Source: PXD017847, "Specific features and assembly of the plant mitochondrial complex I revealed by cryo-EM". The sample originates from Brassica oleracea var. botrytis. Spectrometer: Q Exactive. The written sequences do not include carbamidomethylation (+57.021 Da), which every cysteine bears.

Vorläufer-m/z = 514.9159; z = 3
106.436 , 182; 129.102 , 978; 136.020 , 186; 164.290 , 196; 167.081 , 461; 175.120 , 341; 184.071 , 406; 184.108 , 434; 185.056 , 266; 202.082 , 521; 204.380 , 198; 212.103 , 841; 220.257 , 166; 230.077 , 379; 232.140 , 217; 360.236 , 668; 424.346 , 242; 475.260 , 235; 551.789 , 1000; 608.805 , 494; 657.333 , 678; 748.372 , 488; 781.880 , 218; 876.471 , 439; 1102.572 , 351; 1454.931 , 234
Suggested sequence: NDPNPEKCLDKGR
Estimated probability: 99%
Not ruled out: nothing close
Modified residues: only the fixed ones | Elemental formula: C62H103N21O23S | Calculated mass: 1541.7256 Da | Error: +0.1 ppm | Bonds covered: 9 of 12 | Observed mass: 1541.726 Da | Order not shown by the fragments: N1-D2, P5-E6, C8-L9
Fragment matches: 551.79 is y9 2+ | 212.10 is int PN | 657.33 is y11 2+ | 360.24 is y3 | 202.08 is a2 | 608.81 is y10 2+ | 748.37 is y6 | 876.47 is y7 | 184.11 is int PN-CO | 230.08 is b2 | 1102.57 is y9 | 175.12 is y1 | 475.26 is y4 | 232.14 is y2